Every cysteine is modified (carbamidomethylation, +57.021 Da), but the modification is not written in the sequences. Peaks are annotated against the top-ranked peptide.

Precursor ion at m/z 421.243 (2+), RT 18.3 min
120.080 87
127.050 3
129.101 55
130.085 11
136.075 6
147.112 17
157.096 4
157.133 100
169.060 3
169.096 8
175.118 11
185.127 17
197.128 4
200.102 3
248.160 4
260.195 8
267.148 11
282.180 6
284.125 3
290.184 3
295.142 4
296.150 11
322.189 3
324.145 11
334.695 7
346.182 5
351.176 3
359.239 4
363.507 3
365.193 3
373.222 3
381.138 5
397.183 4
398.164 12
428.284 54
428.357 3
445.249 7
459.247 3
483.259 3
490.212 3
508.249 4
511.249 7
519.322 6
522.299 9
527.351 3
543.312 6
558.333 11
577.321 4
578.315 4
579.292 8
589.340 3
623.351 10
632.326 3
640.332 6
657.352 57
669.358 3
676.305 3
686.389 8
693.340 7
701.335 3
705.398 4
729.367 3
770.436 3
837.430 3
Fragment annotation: 129.101 is y1-18 | 130.085 is y1-17 | 147.112 is y1 | 157.133 is a2 | 169.096 is int. PA | 185.127 is b2 | 260.195 is y2 | 282.180 is int. PAI | 284.125 is int. DPA | 398.164 is int. NDPA | 428.284 is y4 | 511.249 is b5 | 543.312 is y5 | 640.332 is y6-17 | 657.352 is y6 | 770.436 is y7
Likeliest peptide: AINDPAIK
Estimated probability: 0.99
Mods: none | Calculated mass: 840.4705 Da | Backbone bonds with an ion: 7 of 7 | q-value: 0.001 | Measured neutral mass: 840.471 Da | Order not shown by the fragments: none

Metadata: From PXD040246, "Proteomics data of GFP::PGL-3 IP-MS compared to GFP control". Species: Caenorhabditis elegans. Sample details: material: embryos; treatment: heat stress (26 °C); extract: GFP-Trap immunoprecipitation. Digested with trypsin. Fragmentation: HCD; instrument: Orbitrap Exploris 480.